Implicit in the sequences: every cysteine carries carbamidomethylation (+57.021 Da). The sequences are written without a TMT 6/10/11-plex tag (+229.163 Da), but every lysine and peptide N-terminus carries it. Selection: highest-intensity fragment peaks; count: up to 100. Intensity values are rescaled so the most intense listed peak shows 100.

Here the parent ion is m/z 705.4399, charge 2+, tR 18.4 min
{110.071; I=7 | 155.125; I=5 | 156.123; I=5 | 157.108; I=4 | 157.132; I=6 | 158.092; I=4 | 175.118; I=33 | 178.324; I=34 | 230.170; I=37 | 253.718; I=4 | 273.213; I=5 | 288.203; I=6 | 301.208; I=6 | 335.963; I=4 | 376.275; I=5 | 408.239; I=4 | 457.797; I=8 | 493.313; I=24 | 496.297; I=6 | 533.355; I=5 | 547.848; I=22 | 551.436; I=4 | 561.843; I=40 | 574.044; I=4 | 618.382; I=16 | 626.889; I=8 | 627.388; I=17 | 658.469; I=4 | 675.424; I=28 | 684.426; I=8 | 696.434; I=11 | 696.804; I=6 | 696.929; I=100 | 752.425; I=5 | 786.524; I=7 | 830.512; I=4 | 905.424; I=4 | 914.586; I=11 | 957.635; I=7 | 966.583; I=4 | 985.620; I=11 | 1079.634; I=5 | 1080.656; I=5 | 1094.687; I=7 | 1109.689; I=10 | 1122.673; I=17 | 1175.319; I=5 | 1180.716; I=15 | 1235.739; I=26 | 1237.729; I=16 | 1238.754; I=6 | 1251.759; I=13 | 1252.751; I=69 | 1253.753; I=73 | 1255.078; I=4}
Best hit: AKQQAHLR (0.99)
Modified residues: only the fixed ones; Elemental formula: C56[13C]8H110N18[15N]2O15; Calculated mass: 1408.8669 Da; Precursor mass error: -1.1 ppm; Bond coverage: 7 of 7; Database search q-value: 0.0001; Taxon: Homo sapiens; Measured neutral mass: 1408.865 Da
Peak annotations:
| m/z | ion |
|---|---|
| 175.12 | y1 |
| 288.20 | y2 |
| 496.30 | y4 |
| 752.43 | y6 |
| 1109.69 | y7 |
| 301.21 | b1 |
| 658.47 | b2 |
| 786.52 | b3 |
| 914.59 | b4 |
| 457.80 | b4^2 |
| 985.62 | b5 |
| 493.31 | b5^2 |
| 1122.67 | b6 |
| 561.84 | b6^2 |
| 1235.74 | b7 |
| 618.38 | b7^2 |
| 157.11 | y1-H2O |
| 158.09 | y1-NH3 |
| 408.24 | y3-NH3 |
| 273.21 | a1 |
| 1094.69 | a6 |
| 696.43 | precursor-H2O^2 |
| 696.93 | precursor-NH3^2 |
| 110.07 | H immonium |
| 230.17 | whole tag |

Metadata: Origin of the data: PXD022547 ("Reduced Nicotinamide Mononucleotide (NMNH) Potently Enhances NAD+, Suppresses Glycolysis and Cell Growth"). Organism: Homo sapiens. Sample conditions: material: cultured cells. Proteins were proteolysed with trypsin. Instrument: Orbitrap Fusion Lumos (fragmentation by HCD).